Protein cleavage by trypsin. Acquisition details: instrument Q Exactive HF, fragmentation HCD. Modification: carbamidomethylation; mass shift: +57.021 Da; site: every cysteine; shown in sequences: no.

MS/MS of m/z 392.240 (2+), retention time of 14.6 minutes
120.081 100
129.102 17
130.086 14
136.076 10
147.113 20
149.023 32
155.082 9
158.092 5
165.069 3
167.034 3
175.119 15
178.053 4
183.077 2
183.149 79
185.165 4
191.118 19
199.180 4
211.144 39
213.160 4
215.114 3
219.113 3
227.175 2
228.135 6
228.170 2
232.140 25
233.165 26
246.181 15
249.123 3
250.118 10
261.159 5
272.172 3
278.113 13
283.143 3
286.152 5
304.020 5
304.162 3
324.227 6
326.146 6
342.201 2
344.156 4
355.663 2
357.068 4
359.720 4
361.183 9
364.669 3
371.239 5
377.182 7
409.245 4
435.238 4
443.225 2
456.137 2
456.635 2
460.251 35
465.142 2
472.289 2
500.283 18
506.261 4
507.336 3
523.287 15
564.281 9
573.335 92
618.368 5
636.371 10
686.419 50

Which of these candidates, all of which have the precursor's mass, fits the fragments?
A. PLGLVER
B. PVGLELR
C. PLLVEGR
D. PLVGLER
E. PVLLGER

Answer: C
Counting the matched b and y ions gives 5 for A, 2 for B, 8 for C, 5 for D and 4 for E.

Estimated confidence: 0.99
Peak assignments:
158.09: y(1)-NH3+
175.12: y(1)+
183.15: a(2)+
185.17: LV-CO internal
199.18: LL-CO internal
211.14: b(2)+
213.16: LV internal
215.11: y(2)-NH3+
227.18: LL internal
232.14: y(2)+
324.23: b(3)+
342.20: LVE internal
344.16: y(3)-NH3+
361.18: y(3)+
443.23: y(4)-NH3+
460.25: y(4)+
573.34: y(5)+
686.42: y(6)+